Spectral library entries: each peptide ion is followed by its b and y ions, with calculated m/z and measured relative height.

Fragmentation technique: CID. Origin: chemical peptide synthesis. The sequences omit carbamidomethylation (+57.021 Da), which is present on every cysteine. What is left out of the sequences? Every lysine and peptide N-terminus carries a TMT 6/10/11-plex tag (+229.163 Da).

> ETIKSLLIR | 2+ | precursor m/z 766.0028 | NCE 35
288.203 0.030 "y2"
359.213 0.170 "b1"
401.287 0.050 "y3"
460.260 0.100 "b2"
465.805 0.040 "b4++"
479.834 0.030 "y6++"
509.321 0.120 "b5++"
514.371 0.060 "y4"
536.376 0.070 "y7++"
565.863 0.480 "b6++"
573.345 0.090 "b3"
586.900 0.680 "y8++"
601.403 0.200 "y5"
622.405 1.000 "b7++"
678.947 0.720 "b8++"
930.602 0.130 "b4"
958.661 0.200 "y6"
1017.634 0.090 "b5"
1071.745 0.130 "y7"
1130.719 0.120 "b6"
1172.793 0.310 "y8"
1243.803 0.280 "b7"
1356.887 0.450 "b8"

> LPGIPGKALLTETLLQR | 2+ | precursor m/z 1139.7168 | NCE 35
343.254 0.070 "b1"
497.328 0.040 "b3"
610.413 0.120 "b4"
630.393 0.050 "y5"
759.436 0.010 "y6"
786.488 0.010 "y12++"
835.014 0.230 "y13++"
860.484 0.030 "y7"
875.548 0.020 "b13++"
891.556 0.010 "y14++"
920.067 0.010 "y15++"
932.090 0.020 "b14++"
968.593 1.000 "y16++"
973.568 0.050 "y8"
988.632 0.020 "b15++"
1052.661 0.050 "b16++"
1086.652 0.400 "y9"
1121.745 0.150 "b7"
1157.689 0.050 "y10"
1192.782 0.020 "b8"
1305.866 0.020 "b9"
1418.950 0.020 "b10"
1514.947 0.020 "y11"
1571.968 0.030 "y12"
1649.040 0.040 "b12"
1669.021 0.450 "y13"
1782.105 0.020 "y14"
1839.126 0.020 "y15"
1936.179 0.300 "y16"

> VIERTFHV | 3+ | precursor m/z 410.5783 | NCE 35
255.145 0.020 "y2"
329.239 0.020 "b1"
330.185 0.070 "y5++"
364.237 0.040 "b4++"
394.706 0.010 "y6++"
402.214 0.030 "y3"
414.761 0.020 "b5++"
442.323 0.020 "b2"
488.295 0.490 "b6++"
503.261 0.010 "y4"
556.824 1.000 "b7++"
571.365 0.050 "b3"